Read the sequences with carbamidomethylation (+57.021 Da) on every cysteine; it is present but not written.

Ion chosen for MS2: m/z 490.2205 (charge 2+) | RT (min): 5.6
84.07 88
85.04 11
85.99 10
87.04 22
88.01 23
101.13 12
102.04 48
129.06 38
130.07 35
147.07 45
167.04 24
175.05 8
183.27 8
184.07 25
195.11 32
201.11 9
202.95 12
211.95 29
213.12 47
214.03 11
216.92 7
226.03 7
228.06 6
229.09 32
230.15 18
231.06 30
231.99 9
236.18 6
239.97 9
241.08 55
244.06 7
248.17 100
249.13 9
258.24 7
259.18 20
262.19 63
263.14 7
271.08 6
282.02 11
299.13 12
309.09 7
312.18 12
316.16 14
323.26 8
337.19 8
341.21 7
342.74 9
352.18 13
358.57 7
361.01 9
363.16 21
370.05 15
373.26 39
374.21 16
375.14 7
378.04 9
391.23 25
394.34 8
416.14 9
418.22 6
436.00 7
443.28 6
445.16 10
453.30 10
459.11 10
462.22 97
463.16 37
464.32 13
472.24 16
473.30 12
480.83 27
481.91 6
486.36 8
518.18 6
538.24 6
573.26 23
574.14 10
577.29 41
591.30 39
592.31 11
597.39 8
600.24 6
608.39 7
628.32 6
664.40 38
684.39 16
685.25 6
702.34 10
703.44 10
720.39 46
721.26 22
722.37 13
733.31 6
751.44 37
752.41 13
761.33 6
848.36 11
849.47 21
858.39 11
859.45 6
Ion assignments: {"y1 +K": 147.07, "y2 +T": 248.17, "y3 +D": 363.16, "y4 +V": 462.22, "y5 +D": 577.29, "y6 +S": 664.40, "y7 +S": 751.44, "b2 +NN": 229.09, "b3 +S": 316.16, "b5 +SD": 518.18, "y1-18": 129.06, "y7-18": 733.31, "y8-17": 848.36, "b3-17": 299.13, "b6-17": 600.24, "a1": 87.04, "a2": 201.11, "y4 M+1": 463.16, "y7 M+1": 752.41}
Sequences that fit: {"NNSSDVDTK": 0.99}
Theoretical neutral mass: 978.4254 Da
Precursor error: +1.0 ppm
Share of listed intensity explained: 31%
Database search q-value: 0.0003
Organism: Homo sapiens
Neutral mass: 978.426 Da
Order not fixed by the main ion series: none

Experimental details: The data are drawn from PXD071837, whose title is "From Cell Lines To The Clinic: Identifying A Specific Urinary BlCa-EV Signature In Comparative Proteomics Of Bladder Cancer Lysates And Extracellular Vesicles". Organism: Homo sapiens. Proteolytic enzyme: trypsin. Instrument = Orbitrap Eclipse; fragmentation = HCD. Fragments were measured at unit resolution, so match them within 0.5 m/z.